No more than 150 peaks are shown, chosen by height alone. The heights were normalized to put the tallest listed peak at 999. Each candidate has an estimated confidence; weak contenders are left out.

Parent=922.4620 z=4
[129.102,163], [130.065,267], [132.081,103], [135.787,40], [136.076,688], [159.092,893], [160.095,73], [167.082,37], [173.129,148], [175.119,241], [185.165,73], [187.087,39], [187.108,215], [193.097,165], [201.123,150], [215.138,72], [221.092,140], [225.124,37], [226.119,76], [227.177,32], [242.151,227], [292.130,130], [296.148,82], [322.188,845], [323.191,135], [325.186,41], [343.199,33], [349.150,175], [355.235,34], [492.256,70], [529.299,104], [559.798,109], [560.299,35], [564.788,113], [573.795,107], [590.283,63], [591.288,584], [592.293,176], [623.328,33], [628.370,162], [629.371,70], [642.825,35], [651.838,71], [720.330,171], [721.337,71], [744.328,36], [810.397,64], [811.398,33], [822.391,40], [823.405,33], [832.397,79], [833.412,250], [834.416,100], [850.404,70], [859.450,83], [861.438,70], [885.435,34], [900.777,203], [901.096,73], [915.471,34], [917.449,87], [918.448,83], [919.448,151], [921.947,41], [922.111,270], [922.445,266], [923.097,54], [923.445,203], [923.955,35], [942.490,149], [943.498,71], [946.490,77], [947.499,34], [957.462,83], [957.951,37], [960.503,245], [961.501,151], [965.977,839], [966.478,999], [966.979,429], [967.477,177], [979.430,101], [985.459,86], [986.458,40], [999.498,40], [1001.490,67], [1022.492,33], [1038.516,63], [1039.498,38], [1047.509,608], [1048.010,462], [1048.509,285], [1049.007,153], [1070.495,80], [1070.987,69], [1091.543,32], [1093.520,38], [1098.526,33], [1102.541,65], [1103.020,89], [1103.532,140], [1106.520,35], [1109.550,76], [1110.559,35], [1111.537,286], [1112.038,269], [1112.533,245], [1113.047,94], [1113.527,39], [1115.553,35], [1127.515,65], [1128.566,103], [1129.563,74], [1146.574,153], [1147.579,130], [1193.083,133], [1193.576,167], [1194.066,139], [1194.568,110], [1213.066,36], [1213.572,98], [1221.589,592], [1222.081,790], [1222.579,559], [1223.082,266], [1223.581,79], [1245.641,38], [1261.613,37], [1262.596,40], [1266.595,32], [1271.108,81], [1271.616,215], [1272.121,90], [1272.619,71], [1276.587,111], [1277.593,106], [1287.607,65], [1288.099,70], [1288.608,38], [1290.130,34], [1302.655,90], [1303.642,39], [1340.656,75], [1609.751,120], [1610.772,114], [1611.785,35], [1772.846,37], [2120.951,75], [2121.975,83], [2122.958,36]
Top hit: VGSVK[Carboxymethyl]VSSGTWVGYQYPGYRGYQYLLEPGDFR
Match confidence: more likely than not
Alternative assignments: none found
Assigned peaks:
- a2, 129.10
- imm Y, 136.08
- imm W, 159.09
- imm W iso1, 160.10
- y1, 175.12
- int SV, 187.11
- int GY-CO, 193.10
- int GY, 221.09
- b3-H2O, 226.12
- int LL, 227.18
- int YQ, 292.13
- y5++, 296.15
- y2, 322.19
- y2 iso1, 323.19
- b4-H2O, 325.19
- b4, 343.20
- int GYQ, 349.15
- b5, 529.30
- b11-H2O++, 564.79
- b11++, 573.80
- y5, 591.29
- y5 iso1, 592.29
- b12++, 623.33
- b6, 628.37
- b6 iso1, 629.37
- b13-H2O++, 642.83
- b13++, 651.84
- y6, 720.33
- y6 iso1, 721.34
- y7, 833.41
- y7 iso1, 834.42
- b9, 859.45
- y15++, 917.45
- b10-H2O, 942.49
- b10-H2O iso1, 943.50
- y8, 946.49
- y8 iso1, 947.50
- y16-NH3++, 957.46
- b10, 960.50
- b10 iso1, 961.50
- y16++, 965.98
- y16++ iso1, 966.48
- y16++ iso2, 966.98
- y16++ iso3, 967.48
- y17-H2O++, 1038.52
- y17++, 1047.51
- y17++ iso1, 1048.01
- y17++ iso2, 1048.51
- y17++ iso3, 1049.01
- y9-H2O, 1091.54
- y18-H2O++, 1102.54
- y18-NH3++, 1103.02
- y9, 1109.55
- y9 iso1, 1110.56
- y18++, 1111.54
- y18++ iso1, 1112.04
- y18++ iso2, 1112.53
- b20++, 1115.55
- b11-H2O, 1128.57
- b11-H2O iso1, 1129.56
- b11, 1146.57
- b11 iso1, 1147.58
- y19++, 1193.08
- y19++ iso1, 1193.58
- y20-NH3++, 1213.07
- y20-NH3++ iso1, 1213.57
- y20++, 1221.59
- y20++ iso1, 1222.08
- y20++ iso2, 1222.58
- y20++ iso3, 1223.08
- b12, 1245.64
- y21-NH3++, 1262.60
- y21++, 1271.11
- y21++ iso1, 1271.62
- y21++ iso2, 1272.12
- y21++ iso3, 1272.62
- b13, 1302.66

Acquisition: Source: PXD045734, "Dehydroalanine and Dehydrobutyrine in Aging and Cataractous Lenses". Organism(s): Homo sapiens. Sample details: material: lens fiber cells; extract: urea-soluble fraction; lens region: inner nucleus. The protease used was trypsin. Tandem mass spectra were obtained on Q Exactive by means of HCD fragmentation.